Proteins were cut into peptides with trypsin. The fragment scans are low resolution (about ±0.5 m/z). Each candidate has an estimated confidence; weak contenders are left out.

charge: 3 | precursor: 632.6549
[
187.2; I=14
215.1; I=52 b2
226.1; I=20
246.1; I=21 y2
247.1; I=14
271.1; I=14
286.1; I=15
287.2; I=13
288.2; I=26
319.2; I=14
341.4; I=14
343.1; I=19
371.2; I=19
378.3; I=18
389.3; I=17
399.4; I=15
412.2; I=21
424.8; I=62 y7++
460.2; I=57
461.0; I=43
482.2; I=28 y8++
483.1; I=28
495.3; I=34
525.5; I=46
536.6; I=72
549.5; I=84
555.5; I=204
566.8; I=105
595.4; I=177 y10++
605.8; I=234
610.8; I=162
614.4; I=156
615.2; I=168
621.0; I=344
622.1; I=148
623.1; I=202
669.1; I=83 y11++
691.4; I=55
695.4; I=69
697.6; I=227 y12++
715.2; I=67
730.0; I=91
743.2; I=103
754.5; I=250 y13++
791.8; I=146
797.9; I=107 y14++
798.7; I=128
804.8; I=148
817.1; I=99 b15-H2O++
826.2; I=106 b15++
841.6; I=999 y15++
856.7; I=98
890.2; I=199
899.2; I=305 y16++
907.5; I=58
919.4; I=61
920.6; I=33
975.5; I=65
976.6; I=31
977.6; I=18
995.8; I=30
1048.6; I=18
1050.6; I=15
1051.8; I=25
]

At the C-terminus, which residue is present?
Lysine, i.e. K.

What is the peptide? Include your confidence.
#1 VDSSNGFLIDGYPREVK (confidence 0.99)

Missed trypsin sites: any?
1, namely after R14.

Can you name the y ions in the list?
y2, y7, y8, y10, y11, y12, y13, y14, y15 and y16.

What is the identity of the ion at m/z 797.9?
The peak at m/z 797.9 is the ion y14++, which here means the last 14 residues (SNGFLIDGYPREVK), charge 2+.

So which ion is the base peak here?
m/z 841.6 corresponds to y15++, i.e. the last 15 residues (SSNGFLIDGYPREVK), charge 2+.